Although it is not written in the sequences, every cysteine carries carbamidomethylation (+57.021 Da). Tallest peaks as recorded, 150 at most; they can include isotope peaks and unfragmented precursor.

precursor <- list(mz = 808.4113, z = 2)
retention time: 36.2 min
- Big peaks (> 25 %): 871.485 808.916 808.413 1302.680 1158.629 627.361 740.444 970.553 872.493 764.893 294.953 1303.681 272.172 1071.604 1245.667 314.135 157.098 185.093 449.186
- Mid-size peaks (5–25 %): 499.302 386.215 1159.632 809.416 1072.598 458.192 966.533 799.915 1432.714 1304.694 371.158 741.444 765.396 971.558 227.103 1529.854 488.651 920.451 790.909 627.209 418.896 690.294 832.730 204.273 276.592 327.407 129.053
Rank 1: SPEGSSTVMLQLNPR - very strong, 99%
Mods: none; Calculated monoisotopic mass: 1614.8036 Da; Share of listed intensity explained: 82%; Bonds covered: 13 of 14; Organism: Homo sapiens; Measured neutral mass: 1614.808 Da
Fragment assignments:
272.17: y2+
386.22: y3+
499.30: y4+
627.36: y5+
740.44: y6+
871.49: y7+
970.55: y8+
1071.60: y9+
1158.63: y10+
1245.67: y11+
1302.68: y12+
764.89: y14++
185.09: b2+
314.14: b3+
371.16: b4+
458.19: b5+
157.10: a2+
808.41: p++
227.10: int. PE
741.44: y6+ M+1
765.40: y14++ M+1
808.92: p++ M+1
809.42: p++ M+2
872.49: y7+ M+1
971.56: y8+ M+1
1072.60: y9+ M+1
1159.63: y10+ M+1
1303.68: y12+ M+1
1304.69: y12+ M+2

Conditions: Sample origin: Homo sapiens. Fragmentation: HCD.